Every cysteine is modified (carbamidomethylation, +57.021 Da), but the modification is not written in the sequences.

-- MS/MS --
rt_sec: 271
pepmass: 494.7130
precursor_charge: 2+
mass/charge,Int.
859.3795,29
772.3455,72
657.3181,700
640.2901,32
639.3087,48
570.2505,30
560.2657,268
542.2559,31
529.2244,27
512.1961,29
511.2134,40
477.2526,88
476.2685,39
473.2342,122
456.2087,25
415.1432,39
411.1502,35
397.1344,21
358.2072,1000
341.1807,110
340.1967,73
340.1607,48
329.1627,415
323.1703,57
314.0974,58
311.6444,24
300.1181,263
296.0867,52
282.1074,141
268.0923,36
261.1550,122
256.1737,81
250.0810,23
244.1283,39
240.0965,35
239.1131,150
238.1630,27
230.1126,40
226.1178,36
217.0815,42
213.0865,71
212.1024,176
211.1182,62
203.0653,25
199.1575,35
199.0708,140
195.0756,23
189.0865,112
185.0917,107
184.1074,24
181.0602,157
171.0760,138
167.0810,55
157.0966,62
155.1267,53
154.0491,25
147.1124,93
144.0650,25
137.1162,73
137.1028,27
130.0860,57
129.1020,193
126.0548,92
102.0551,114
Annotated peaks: 147.11 -> y1 | 261.16 -> y2 | 358.21 -> y3 | 473.23 -> y4 | 560.27 -> y5 | 657.32 -> y6 | 329.16 -> y6++ | 772.35 -> y7 | 859.38 -> y8 | 217.08 -> b2 | 129.10 -> y1-H2O | 130.09 -> y1-NH3 | 244.13 -> y2-NH3 | 340.20 -> y3-H2O | 341.18 -> y3-NH3 | 456.21 -> y4-NH3 | 542.26 -> y5-H2O | 639.31 -> y6-H2O | 640.29 -> y6-NH3 | 199.07 -> b2-H2O | 314.10 -> b3-H2O | 411.15 -> b4-H2O | 102.06 -> a1 | 189.09 -> a2 | 157.10 -> internal PS-CO | 167.08 -> internal PS-H2O | 184.11 -> internal PN-CO | 185.09 -> internal PS | 203.07 -> internal SD | 212.10 -> internal PN | 213.09 -> internal DP | 282.11 -> internal SDP-H2O | 300.12 -> internal SDP | 415.14 -> internal DPSD | 511.21 -> internal PSDPN
Likeliest peptide: ESDPSDPNK
Assignment confidence: 0.99
Mods: none
Chemical formula: C39H61N11O19
Mass error: -3.1 ppm
Matched intensity: 76%
Observed mass: 987.411 Da
Order taken from the database: none

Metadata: The sample derives from Homo sapiens. The sample: strain: HEK293; material: cells; extract: total proteome; method: SILAC labelling; fraction: 04. Proteins were proteolysed with trypsin. Acquired with HCD fragmentation.